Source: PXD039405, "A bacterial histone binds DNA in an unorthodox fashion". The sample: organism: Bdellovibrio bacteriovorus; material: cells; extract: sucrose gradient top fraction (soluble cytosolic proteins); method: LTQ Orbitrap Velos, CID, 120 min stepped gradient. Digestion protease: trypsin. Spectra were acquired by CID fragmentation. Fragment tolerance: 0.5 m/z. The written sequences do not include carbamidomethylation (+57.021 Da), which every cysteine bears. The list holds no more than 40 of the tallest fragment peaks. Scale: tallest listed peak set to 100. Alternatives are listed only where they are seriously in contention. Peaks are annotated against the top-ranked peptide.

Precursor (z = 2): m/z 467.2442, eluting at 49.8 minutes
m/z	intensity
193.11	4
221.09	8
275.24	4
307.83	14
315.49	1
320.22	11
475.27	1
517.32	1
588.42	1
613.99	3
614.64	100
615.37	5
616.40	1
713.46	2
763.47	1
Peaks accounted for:
- a2, 193.11
- b2, 221.09
- y5++, 307.83
- b3, 320.22
- y4, 517.32
- y6, 713.46
Proposed peptide: GYVPVENR
Posterior probability: 90%
Explained intensity: 26%
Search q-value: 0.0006